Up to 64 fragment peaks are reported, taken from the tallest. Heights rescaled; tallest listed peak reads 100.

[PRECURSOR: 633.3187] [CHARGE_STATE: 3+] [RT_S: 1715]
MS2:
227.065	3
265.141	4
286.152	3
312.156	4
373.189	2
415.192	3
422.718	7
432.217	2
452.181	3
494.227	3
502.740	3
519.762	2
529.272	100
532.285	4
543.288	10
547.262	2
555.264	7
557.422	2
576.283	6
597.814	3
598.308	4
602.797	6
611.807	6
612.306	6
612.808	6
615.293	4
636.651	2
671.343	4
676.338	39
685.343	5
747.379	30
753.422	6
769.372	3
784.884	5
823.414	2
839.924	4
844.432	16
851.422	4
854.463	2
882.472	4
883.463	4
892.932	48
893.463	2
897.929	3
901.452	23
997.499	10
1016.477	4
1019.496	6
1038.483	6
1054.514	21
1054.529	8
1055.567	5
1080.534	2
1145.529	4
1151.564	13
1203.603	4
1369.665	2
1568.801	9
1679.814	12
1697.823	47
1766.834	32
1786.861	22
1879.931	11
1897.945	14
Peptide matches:
1. ISEGRPIEDGPAFPQER | 0.99
Formula: C82H128N24O28
Error: +0.7 ppm
Share of listed intensity explained: 79%
Bond coverage: 12 of 16
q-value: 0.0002
Organism: Caulobacter vibrioides
Annotated peaks: 265.141 is y4²⁺; 286.152 is y2-H2O; 312.156 is b3-H2O; 373.189 is internal FPQ; 415.192 is y3-NH3; 422.718 is y7²⁺; 432.217 is y3; 529.272 is y4; 543.288 is b5; 576.283 is b11²⁺; 602.797 is b12-H2O²⁺; 611.807 is b12²⁺; 612.306 is b12²⁺ isotope; 612.808 is b12²⁺ 2nd isotope; 676.338 is y5; 685.343 is b13²⁺; 747.379 is y6; 753.422 is b7; 784.884 is y14²⁺; 844.432 is y7; 882.472 is b8; 892.932 is y16²⁺; 901.452 is y8; 997.499 is b9; 1016.477 is y9; 1054.514 is b10; 1145.529 is y10; 1151.564 is b11; 1369.665 is b13; 1568.801 is y14; 1679.814 is y15-H2O; 1697.823 is y15; 1766.834 is y16-H2O; 1897.945 is precursor

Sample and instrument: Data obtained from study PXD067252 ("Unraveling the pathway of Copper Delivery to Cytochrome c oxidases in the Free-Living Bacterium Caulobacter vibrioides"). Sample origin: Caulobacter vibrioides NA1000. The sample: strain: NA1000; material: whole cells. Protease for the digest: trypsin. The spectra were recorded on timsTOF Pro.